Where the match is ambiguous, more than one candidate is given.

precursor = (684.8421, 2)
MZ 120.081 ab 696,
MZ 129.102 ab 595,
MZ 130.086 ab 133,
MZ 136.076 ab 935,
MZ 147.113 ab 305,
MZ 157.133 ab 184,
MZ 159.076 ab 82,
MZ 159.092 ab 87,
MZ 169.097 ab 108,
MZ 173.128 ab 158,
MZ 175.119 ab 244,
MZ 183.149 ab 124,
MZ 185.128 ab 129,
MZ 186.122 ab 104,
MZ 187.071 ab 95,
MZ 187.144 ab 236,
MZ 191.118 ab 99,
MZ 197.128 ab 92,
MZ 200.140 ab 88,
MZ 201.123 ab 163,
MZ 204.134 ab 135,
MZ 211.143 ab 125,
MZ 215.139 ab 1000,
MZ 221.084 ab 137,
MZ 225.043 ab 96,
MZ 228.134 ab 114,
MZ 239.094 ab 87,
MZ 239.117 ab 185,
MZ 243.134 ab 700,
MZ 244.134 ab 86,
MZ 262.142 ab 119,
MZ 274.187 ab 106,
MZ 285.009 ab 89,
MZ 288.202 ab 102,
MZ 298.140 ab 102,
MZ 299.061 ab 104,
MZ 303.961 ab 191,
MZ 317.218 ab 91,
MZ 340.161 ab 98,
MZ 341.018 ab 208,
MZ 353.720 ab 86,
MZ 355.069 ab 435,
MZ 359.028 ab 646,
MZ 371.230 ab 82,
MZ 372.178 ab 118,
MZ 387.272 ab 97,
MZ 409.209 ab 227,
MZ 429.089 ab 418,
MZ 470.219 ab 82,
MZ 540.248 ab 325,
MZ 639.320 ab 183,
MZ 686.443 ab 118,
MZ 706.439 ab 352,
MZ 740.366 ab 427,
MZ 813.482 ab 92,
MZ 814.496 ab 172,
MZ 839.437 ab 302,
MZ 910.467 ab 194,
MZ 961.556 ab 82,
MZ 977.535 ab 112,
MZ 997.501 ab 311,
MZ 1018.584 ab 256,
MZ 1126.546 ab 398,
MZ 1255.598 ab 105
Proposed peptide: LEESAVTVMFDK
Match probability: 99%
Modified residues: none
Molecular formula: C60H97N13O21S
Precursor mass error: +3.9 ppm
Bond coverage: 11 of 11
Precursor neutral mass: 1367.670 Da
What each peak is:
m/z 120.08: imm(F)
m/z 129.10: y1-18
m/z 130.09: y1-17
m/z 147.11: y1
m/z 215.14: a2
m/z 243.13: b2
m/z 244.13: y2-18
m/z 262.14: y2
m/z 371.23: int(AVTV)
m/z 372.18: b3
m/z 409.21: y3
m/z 540.25: y4
m/z 639.32: y5
m/z 740.37: y6
m/z 839.44: y7
m/z 910.47: y8
m/z 997.50: y9
m/z 1126.55: y10
m/z 1255.60: y11

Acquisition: Sample: Homo sapiens. Conditions of this sample: strain: RD cell line; EV-A71 strain H; material: cells; medium: DMEM with 2% FBS; treatment: EV-A71 infection + Pien Tze Huang; dose: 20 µg/mL Pien Tze Huang; MOI 0.01; time: 24 h. The protease used was trypsin. The peptide ions were fragmented by HCD; the mass spectrometer was Q Exactive HF.